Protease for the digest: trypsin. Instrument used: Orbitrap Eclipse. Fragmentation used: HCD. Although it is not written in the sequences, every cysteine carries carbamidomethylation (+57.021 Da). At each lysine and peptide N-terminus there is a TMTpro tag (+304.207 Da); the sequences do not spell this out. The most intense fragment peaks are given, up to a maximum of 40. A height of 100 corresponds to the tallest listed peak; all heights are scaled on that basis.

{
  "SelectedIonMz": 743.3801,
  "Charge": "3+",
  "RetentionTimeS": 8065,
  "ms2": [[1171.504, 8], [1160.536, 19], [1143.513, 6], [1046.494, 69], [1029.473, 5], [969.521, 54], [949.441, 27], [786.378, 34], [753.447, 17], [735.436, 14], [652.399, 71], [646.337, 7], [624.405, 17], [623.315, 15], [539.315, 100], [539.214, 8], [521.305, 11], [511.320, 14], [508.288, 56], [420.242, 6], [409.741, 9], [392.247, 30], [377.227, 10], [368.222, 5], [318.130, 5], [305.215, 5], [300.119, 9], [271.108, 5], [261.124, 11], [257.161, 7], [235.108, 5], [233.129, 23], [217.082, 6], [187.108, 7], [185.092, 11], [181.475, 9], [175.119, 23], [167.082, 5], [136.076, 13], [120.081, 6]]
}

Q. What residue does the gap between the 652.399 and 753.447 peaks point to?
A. A difference of 101.048 is observed; it matches threonine (T), residue mass 101.048.

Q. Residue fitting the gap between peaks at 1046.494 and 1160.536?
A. Subtraction gives 114.042, which matches the residue mass of asparagine (N) (114.043).

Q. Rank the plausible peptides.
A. SFITTDVNPYYDSFVR, probability 0.99

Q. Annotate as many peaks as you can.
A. imm. F (120.081) | imm. Y (136.076) | y1 (175.119) | int. TD (217.082) | int. PY-CO (233.129) | int. SF (235.108) | y2-NH3 (257.161) | int. PY (261.124) | int. TTD-H2O (300.119) | intact tag (305.215) | int. TTD (318.130) | b1 (392.247) | y4 (508.288) | a2 (511.320) | b2-H2O (521.305) | int. PYYD (539.214) | b2 (539.315) | y5 (623.315) | a3 (624.405) | b3 (652.399) | b4-H2O (735.436) | b4 (753.447) | y6 (786.378) | y7 (949.441) | b6 (969.521) | y8-NH3 (1029.473) | y8 (1046.494) | y9-NH3 (1143.513) | y9 (1160.536)

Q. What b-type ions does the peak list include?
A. b1, b2, b3, b4 and b6.

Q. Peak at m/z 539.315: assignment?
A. Peak at m/z 539.315, assigned b2: the first 2 residues (SF), charge 1+.

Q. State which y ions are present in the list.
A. y1, y4, y5, y6, y7, y8 and y9.